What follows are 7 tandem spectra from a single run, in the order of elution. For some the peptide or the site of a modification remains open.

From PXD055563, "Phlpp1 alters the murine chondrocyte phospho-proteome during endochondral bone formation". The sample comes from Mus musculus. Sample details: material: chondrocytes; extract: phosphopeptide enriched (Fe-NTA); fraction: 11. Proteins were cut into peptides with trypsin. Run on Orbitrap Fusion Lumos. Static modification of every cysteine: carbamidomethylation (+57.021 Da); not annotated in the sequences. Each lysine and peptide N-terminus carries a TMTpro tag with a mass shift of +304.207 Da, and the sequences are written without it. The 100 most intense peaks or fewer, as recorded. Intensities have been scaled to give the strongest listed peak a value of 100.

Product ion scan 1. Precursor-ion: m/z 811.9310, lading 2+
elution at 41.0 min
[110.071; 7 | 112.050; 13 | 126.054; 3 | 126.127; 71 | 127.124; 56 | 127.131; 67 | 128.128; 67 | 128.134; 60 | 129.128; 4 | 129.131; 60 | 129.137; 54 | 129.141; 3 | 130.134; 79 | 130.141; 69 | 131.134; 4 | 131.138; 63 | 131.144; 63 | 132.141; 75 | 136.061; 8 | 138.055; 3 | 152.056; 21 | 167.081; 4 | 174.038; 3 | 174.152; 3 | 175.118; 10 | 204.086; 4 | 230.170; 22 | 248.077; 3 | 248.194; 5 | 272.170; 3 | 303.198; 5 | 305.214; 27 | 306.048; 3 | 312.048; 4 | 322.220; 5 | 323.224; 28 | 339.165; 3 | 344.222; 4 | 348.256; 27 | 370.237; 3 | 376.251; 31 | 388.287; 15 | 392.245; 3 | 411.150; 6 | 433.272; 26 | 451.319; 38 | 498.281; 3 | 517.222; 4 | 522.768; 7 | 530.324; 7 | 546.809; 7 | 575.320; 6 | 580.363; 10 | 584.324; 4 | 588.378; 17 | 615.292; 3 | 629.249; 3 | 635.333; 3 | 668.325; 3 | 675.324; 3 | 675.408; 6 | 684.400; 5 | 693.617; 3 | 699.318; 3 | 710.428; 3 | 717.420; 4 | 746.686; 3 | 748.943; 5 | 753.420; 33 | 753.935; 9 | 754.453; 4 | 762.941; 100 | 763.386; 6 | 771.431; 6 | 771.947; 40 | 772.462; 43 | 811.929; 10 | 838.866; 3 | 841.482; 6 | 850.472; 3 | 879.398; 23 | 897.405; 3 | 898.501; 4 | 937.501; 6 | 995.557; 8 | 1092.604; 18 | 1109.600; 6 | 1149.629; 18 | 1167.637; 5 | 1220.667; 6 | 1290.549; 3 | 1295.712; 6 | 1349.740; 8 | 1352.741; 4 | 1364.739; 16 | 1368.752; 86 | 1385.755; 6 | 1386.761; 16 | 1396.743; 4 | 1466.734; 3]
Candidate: AGPPGS(+79.97)PSHK (prob. 99%)
Precursor mass error: -0.0 ppm
Bond coverage: 8 of 9
Annotation: y1 451.319; y2 588.378; y3 675.408; y4 772.462; b1 376.251; b2 433.272; b3 530.324; b5 684.400; y4-18 754.453; y5-98 841.482; y6-98 898.501; y7-98 995.557; y7-98^2 498.281; y8-98 1092.604; y8-98^2 546.809; y9-98 1149.629; y9-98^2 575.320; b6-98 753.420; b7-98 850.472; b8-98 937.501; a1 348.256; parent-98^2 762.941; parent^2 811.929; imm H 110.071; cleaved tag 305.214; tag reporter 126.127; tag reporter 127.124; tag reporter 127.131; tag reporter 128.128; tag reporter 128.134; tag reporter 129.128; tag reporter 129.131; tag reporter 129.137; tag reporter 129.141; tag reporter 130.134; tag reporter 130.141; tag reporter 131.134; tag reporter 131.138; tag reporter 131.144; tag reporter 132.141

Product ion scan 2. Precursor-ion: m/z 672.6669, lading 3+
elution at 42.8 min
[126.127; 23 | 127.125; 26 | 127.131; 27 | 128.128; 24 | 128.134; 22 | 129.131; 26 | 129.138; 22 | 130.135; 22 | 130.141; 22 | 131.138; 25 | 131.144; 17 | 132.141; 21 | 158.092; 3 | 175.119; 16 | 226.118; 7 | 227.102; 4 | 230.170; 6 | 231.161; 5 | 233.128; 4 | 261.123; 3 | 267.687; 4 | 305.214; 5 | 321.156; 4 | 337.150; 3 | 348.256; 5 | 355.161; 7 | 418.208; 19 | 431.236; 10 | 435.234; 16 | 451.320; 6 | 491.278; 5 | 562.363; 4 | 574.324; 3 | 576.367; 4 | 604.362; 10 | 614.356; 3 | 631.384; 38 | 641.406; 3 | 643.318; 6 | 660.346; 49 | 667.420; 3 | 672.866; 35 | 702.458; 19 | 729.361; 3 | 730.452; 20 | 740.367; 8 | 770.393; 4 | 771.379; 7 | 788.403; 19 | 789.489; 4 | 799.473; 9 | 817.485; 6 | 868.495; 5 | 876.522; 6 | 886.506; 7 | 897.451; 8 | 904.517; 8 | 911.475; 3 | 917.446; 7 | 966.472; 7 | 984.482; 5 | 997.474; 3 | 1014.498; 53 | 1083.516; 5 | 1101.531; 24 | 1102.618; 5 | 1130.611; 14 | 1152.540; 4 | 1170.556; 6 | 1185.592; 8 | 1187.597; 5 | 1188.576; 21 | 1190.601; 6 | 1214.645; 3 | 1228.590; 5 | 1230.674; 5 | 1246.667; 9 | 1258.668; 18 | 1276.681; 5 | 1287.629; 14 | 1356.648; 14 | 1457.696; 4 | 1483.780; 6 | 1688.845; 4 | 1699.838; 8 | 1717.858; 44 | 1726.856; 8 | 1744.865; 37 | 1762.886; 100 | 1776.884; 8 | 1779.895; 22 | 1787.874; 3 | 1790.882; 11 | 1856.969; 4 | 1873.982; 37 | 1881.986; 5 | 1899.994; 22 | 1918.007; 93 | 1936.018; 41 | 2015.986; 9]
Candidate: RTS(+79.97)VSSPEQPQPYR (prob. 98%)
Precursor mass error: -0.5 ppm
Bond coverage: 10 of 13
Annotation: y1 175.119; y3 435.234; y5 660.346; y6 788.403; y7 917.446; y8 1014.498; y9 1101.531; y11 1287.629; b1^2 231.161; b2 562.363; b3 729.361; b8 1228.590; b9 1356.648; y1-17 158.092; y2-17 321.156; y3-17 418.208; y5-17 643.318; y6-17 771.379; y8-17 997.474; y9-18 1083.516; y10-18 1170.556; y13-98 1457.696; b3-98 631.384; b4-98 730.452; b5-98 817.485; b5-18 897.451; b6-98 904.517; b6-18 984.482; b8-98 1130.611; b9-98 1258.668; b11-98 1483.780; parent 2015.986; internal PEQ-18 337.150; internal PEQ 355.161; cleaved tag 305.214; tag reporter 126.127; tag reporter 127.125; tag reporter 127.131; tag reporter 128.128; tag reporter 128.134; tag reporter 129.131; tag reporter 129.138; tag reporter 130.135; tag reporter 130.141; tag reporter 131.138; tag reporter 131.144; tag reporter 132.141

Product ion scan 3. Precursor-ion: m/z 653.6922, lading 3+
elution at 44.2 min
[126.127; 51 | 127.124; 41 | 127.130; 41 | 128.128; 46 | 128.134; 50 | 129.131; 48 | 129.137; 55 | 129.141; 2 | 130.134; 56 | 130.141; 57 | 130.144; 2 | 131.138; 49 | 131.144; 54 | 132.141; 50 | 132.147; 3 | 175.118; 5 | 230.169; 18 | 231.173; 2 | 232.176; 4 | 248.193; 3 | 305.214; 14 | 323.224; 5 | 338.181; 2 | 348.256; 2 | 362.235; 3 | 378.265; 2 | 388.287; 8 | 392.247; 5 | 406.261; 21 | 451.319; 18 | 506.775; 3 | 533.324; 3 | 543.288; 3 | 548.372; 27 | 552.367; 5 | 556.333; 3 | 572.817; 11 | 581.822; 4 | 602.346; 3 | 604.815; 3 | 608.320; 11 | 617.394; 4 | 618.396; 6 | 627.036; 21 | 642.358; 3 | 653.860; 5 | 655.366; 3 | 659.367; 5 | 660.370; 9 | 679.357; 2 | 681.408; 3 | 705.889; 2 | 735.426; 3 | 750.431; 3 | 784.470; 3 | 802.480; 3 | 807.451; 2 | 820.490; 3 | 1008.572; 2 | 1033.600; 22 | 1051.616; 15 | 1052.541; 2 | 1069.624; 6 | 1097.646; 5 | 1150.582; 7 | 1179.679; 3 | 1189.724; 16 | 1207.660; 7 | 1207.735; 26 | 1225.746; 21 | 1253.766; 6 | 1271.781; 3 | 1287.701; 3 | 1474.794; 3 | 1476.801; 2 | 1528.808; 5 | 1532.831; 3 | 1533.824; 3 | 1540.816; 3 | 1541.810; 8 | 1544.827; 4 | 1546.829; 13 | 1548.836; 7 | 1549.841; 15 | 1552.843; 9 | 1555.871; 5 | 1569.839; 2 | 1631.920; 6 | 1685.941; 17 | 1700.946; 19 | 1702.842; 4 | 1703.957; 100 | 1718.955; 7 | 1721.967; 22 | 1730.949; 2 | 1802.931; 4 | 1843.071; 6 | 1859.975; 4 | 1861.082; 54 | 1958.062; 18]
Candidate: STDAKS(+79.97)ETK (prob. 90%)
Precursor mass error: +0.2 ppm
Bond coverage: 7 of 8
Annotation: y1 451.319; y2 552.367; y3 681.408; b1 392.247; b3 608.320; b4 679.357; b5^2 556.333; y4-98 750.431; y6-98 1253.766; y8-98^2 735.426; b7-98^2 655.366; b8-98^2 705.889; cleaved tag 305.214; tag reporter 126.127; tag reporter 127.124; tag reporter 127.130; tag reporter 128.128; tag reporter 128.134; tag reporter 129.131; tag reporter 129.137; tag reporter 129.141; tag reporter 130.134; tag reporter 130.141; tag reporter 130.144; tag reporter 131.138; tag reporter 131.144; tag reporter 132.141; tag reporter 132.147

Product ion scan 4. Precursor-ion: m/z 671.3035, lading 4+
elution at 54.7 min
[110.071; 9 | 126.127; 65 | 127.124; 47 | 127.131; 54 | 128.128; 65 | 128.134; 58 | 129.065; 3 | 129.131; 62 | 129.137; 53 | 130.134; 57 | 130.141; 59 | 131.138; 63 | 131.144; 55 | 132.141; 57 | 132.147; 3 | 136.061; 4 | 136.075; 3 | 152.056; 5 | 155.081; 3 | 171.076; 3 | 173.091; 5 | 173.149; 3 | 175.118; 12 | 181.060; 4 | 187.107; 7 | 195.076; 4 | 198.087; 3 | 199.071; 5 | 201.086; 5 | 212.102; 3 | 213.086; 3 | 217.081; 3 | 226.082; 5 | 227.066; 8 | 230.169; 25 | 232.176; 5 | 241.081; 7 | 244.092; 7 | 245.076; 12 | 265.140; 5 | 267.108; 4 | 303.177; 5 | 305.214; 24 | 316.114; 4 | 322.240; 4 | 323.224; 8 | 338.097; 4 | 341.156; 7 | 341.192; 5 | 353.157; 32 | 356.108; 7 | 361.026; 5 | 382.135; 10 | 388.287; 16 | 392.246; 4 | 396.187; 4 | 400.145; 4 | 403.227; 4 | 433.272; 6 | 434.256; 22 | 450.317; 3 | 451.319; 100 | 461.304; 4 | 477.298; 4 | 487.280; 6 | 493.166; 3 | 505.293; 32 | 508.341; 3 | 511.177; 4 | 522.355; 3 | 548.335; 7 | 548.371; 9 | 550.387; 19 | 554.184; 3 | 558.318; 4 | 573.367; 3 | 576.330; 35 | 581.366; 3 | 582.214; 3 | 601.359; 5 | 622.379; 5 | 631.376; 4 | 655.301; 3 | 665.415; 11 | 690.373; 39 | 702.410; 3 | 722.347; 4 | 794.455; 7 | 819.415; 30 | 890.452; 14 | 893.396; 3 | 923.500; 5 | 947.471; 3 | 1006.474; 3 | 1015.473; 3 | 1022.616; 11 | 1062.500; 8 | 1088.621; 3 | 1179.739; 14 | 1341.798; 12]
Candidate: EAANEAGDSS(+79.97)QDEAEEDVK (prob. 55%); EAANEAGDS(+79.97)SQDEAEEDVK (prob. 45%)
Annotation for the first candidate: y1 451.319; y2 550.387; y3 665.415; y4 794.455; y5 923.500; b1 434.256; b2 505.293; b3 576.330; b4 690.373; b5 819.415; b6 890.452; b7 947.471; b8 1062.500; b2-18 487.280; b3-18 558.318; a2 477.298; a3 548.335; internal AG 129.065; internal EA-28 173.091; internal EA 201.086; internal DE-28 217.081; internal NE-18 226.082; internal DE-18 227.066; internal NE 244.092; internal DE 245.076; internal DEA 316.114; cleaved tag 305.214; tag reporter 126.127; tag reporter 127.124; tag reporter 127.131; tag reporter 128.128; tag reporter 128.134; tag reporter 129.131; tag reporter 129.137; tag reporter 130.134; tag reporter 130.141; tag reporter 131.138; tag reporter 131.144; tag reporter 132.141; tag reporter 132.147

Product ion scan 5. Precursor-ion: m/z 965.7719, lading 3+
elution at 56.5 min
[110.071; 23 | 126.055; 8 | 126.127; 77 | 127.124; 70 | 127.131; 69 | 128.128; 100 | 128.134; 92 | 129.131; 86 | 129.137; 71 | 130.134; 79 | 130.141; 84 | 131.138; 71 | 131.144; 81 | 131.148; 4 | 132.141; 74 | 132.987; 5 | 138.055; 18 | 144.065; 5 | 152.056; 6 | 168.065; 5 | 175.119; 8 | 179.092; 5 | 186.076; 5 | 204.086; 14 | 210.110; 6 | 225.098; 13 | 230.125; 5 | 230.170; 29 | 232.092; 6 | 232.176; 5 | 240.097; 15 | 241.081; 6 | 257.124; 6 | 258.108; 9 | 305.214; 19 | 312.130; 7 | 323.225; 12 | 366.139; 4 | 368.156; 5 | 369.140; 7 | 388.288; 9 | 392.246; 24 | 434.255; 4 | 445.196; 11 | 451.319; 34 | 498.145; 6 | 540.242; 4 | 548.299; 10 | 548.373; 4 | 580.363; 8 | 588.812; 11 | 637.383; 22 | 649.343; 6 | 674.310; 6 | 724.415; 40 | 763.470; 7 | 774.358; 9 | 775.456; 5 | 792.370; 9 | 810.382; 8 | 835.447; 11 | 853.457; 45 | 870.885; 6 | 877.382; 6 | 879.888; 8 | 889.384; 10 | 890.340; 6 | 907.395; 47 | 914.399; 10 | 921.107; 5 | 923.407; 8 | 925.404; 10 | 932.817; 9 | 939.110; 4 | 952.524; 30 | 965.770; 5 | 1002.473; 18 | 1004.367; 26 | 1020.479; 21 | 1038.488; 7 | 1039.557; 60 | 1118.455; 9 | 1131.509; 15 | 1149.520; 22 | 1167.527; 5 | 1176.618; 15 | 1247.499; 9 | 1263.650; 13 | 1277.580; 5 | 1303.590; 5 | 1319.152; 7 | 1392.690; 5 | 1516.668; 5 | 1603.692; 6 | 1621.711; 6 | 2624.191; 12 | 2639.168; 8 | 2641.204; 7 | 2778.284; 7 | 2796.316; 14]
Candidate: SSS(+79.97)EDDIEQQESHSVESGEK (prob. 65%); SS(+79.97)SEDDIEQQESHSVESGEK (prob. 30%); S(+79.97)SSEDDIEQQESHSVESGEK (prob. 5%)
Annotation for the first candidate: y1 451.319; y2 580.363; y3 637.383; y4 724.415; y5 853.457; y6 952.524; y7 1039.557; y8 1176.618; y8^2 588.812; y9 1263.650; y10 1392.690; b1 392.246; b5 890.340; b7 1118.455; b8 1247.499; y5-18 835.447; b3-98 548.299; b5-98 792.370; b6-98 907.395; b7-98 1020.479; b8-98 1149.520; b9-98 1277.580; b12-98 1621.711; b13-98^2 879.888; b14-98^2 923.407; parent^3 965.770; internal SH 225.098; internal EQ-18 240.097; internal QQ 257.124; internal EQ 258.108; internal SHS 312.130; imm H 110.071; cleaved tag 305.214; tag reporter 126.127; tag reporter 127.124; tag reporter 127.131; tag reporter 128.128; tag reporter 128.134; tag reporter 129.131; tag reporter 129.137; tag reporter 130.134; tag reporter 130.141; tag reporter 131.138; tag reporter 131.144; tag reporter 131.148; tag reporter 132.141

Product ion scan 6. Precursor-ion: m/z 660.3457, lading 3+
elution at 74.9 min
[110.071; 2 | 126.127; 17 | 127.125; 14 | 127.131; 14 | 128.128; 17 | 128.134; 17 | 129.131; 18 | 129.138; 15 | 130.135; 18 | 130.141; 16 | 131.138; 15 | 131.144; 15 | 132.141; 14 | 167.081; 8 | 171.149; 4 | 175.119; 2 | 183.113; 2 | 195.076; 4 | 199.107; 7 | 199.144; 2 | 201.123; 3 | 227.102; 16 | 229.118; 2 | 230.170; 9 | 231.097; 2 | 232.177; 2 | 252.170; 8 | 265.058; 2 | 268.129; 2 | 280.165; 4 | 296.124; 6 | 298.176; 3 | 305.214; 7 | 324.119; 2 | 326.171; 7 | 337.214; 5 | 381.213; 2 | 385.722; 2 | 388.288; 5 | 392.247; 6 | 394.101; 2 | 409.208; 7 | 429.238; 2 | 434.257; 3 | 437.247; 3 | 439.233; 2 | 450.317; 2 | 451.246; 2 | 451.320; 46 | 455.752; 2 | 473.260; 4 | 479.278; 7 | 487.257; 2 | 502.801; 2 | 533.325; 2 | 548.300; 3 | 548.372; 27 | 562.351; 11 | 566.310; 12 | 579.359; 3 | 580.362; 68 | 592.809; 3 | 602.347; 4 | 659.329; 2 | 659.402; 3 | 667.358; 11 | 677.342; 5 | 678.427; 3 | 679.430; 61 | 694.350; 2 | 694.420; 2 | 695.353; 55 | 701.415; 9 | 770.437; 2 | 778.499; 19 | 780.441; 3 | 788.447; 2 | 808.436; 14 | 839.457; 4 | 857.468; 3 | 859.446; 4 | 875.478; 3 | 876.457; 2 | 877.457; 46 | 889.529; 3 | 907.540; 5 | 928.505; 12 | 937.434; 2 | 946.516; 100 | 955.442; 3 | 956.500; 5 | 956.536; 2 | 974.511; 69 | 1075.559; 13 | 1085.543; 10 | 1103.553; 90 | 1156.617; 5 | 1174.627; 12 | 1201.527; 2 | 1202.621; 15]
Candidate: SSSELS(+79.97)PEVVEK (prob. 99%)
Precursor mass error: -0.2 ppm
Bond coverage: 11 of 11
Annotation: y1 451.320; y2 580.362; y3 679.430; y4 778.499; y5 907.540; y6^2 502.801; b1 392.247; b2 479.278; b3 566.310; b4 695.353; b5 808.436; b8 1201.527; y2-18 562.351; y5-18 889.529; b3-18 548.300; b4-18 677.342; b6-98 877.457; b7-98 974.511; b8-98 1103.553; b9-98 1202.621; a4 667.358; a5 780.441; internal VV-28 171.149; internal PE-28 199.107; internal VV 199.144; internal EV-28 201.123; internal PE 227.102; internal EV 229.118; internal S(+79.97)P 265.058; internal PEV 326.171; internal S(+79.97)PE 394.101; cleaved tag 305.214; tag reporter 126.127; tag reporter 127.125; tag reporter 127.131; tag reporter 128.128; tag reporter 128.134; tag reporter 129.131; tag reporter 129.138; tag reporter 130.135; tag reporter 130.141; tag reporter 131.138; tag reporter 131.144; tag reporter 132.141

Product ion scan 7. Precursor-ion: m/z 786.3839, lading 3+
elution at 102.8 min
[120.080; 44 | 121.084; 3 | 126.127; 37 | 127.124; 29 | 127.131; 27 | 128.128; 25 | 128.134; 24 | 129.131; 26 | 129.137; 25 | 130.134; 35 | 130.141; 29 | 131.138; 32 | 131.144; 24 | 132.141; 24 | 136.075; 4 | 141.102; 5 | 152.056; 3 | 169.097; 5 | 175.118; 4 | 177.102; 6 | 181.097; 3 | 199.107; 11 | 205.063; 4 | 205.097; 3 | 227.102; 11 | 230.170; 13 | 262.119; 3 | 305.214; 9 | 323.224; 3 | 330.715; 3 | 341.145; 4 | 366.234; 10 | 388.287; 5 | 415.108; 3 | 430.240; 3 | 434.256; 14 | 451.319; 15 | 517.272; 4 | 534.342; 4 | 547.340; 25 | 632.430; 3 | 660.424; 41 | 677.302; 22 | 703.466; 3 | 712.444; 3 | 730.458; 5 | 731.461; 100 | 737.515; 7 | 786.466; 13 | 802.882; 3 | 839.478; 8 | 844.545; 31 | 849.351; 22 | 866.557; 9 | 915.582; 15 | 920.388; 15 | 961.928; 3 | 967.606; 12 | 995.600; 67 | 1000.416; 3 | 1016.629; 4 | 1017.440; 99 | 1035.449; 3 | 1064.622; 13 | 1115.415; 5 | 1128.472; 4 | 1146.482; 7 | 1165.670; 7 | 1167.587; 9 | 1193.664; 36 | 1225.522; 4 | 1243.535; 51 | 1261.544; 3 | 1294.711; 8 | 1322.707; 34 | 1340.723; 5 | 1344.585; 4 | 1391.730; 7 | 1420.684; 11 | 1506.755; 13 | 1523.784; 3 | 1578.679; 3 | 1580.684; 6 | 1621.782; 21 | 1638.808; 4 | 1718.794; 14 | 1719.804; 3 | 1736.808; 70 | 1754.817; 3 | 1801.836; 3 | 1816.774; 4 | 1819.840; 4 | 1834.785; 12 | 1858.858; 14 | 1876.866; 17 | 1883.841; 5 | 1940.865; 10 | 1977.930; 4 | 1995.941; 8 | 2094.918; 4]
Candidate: ELLALATPEPAGDCSSVS(+79.97)R (prob. 55%); ELLALATPEPAGDCSS(+79.97)VSR (prob. 35%); ELLALATPEPAGDCS(+79.97)SVSR (prob. 10%)
Annotation for the first candidate: y1 175.118; y10 1115.415; b1 434.256; b2 547.340; b3 660.424; b4 731.461; b5 844.545; b6 915.582; b7 1016.629; y4-98 430.240; y5-98 517.272; y6-98 677.302; y9-98 920.388; y10-98 1017.440; y11-98 1146.482; y12-98 1243.535; y13-98 1344.585; a3 632.430; a4 703.466; internal PA-28 141.102; internal PA 169.097; internal TP-18 181.097; internal TP 199.107; internal PE 227.102; internal PAGD 341.145; cleaved tag 305.214; tag reporter 126.127; tag reporter 127.124; tag reporter 127.131; tag reporter 128.128; tag reporter 128.134; tag reporter 129.131; tag reporter 129.137; tag reporter 130.134; tag reporter 130.141; tag reporter 131.138; tag reporter 131.144; tag reporter 132.141